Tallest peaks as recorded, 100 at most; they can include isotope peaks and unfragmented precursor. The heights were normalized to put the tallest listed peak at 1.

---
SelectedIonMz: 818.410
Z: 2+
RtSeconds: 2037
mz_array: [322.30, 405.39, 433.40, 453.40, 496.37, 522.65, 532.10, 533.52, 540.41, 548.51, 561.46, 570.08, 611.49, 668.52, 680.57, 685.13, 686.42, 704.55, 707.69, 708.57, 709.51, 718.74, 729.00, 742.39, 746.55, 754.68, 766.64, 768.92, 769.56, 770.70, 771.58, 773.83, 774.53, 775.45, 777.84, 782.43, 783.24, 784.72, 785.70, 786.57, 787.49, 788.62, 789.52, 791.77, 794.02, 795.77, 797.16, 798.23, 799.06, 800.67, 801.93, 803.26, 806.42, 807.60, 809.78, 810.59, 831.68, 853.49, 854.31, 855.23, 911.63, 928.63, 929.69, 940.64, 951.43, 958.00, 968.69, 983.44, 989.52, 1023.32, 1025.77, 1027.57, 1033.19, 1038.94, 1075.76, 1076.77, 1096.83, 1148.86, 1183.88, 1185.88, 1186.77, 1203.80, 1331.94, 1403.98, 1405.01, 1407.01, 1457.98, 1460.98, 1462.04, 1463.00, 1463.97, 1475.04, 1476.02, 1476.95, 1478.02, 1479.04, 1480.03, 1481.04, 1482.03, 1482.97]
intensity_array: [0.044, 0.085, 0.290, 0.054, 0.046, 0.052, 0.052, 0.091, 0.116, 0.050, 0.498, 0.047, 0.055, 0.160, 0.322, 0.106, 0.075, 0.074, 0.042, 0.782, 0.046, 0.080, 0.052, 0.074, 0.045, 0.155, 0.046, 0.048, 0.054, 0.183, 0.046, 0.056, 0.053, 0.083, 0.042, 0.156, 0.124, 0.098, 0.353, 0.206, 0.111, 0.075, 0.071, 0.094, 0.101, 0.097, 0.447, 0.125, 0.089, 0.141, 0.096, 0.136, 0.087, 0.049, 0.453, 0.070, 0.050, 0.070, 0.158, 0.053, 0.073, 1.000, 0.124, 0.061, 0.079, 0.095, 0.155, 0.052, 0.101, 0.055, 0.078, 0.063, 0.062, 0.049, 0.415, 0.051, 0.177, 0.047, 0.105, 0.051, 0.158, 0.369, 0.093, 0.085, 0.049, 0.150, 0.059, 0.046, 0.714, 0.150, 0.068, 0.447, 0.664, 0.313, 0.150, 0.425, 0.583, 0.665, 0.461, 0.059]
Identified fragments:
| m/z | ion |
|---|---|
| 928.63 | y8 |
| 708.57 | b3 |
| 1462.04 | b10 |
| 561.46 | b2 |
| 809.78 | precursor-H2O++ |
| 1075.76 | y9 |
| 1203.80 | y10 |
| 680.57 | a3 |
| 433.40 | b1 |
| 1096.83 | b7 |
| 668.52 | y6 |
| 1186.77 | y10-NH3 |
| 968.69 | b5 |
| 1463.00 | b10 iso1 |
| 929.69 | y8 iso1 |
| 540.41 | y4 |
| 1183.88 | b8 |
| 533.52 | a2 |
| 405.39 | a1 |
| 1025.77 | b6 |
| 911.63 | y8-NH3 |
| 611.49 | y5 |
| 453.40 | y3 |
| 1076.77 | y9 iso1 |
| 1185.88 | y10-H2O |
| 831.68 | y7 |
| 709.51 | b3 iso1 |
Peptide candidates: {"(tmtpro)-QQFPYGASYDR": "near certain, 99%"}
Modified residues: a TMTpro tag on the N-terminus
Theoretical neutral mass: 1634.8014 Da
Intensity explained: 41%
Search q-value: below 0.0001
Protein match: AT-rich interactive domain-containing protein 1B (ARID1B, Q8NFD5)
Residues: 1397-1407
Species: Homo sapiens
Measured neutral mass: 1634.805 Da
Order not fixed by the main ion series: Y9-D10

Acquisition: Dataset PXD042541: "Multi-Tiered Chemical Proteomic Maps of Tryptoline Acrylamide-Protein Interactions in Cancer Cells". Sample source (organism): Homo sapiens. The sample: strain: Ramos; material: cells. Proteins were subjected to digestion with trypsin. Method used for fragmentation: CID. Fragment masses are of low resolution, good to about 0.5 m/z.